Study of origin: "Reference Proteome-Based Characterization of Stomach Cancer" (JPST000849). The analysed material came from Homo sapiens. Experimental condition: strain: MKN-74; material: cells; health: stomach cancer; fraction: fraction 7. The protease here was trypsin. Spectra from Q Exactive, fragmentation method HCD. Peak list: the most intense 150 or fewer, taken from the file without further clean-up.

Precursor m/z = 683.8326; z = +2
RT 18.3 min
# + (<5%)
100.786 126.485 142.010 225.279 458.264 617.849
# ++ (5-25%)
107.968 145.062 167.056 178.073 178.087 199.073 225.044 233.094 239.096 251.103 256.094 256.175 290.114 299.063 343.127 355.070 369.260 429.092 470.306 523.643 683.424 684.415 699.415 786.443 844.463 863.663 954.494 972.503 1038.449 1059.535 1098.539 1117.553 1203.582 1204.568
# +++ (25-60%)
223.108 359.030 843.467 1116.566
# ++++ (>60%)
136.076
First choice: YSGSEGSTQTLTK[Label:13C(6)15N(2)], 0.99
Mods: a heavy SILAC label on K13
Calculated mass: 1365.6503 Da
Error: +0.2 ppm
Cleavages seen: 10 of 12
Protein: Protein S100-P (S100P, P25815)
Residues whose order the peaks leave open: T8-Q9, T12-K13
Peaks accounted for:
m/z 136.076: Y immonium
m/z 145.062: int(SG)
m/z 223.108: a2
m/z 233.094: b2-18
m/z 251.103: b2
m/z 256.175: y2
m/z 290.114: b3-18
m/z 369.260: y3
m/z 470.306: y4
m/z 699.415: y6
m/z 786.443: y7
m/z 843.467: y8
m/z 844.463: y8+i
m/z 954.494: y9-18
m/z 972.503: y9
m/z 1059.535: y10
m/z 1098.539: y11-18
m/z 1116.566: y11
m/z 1203.582: y12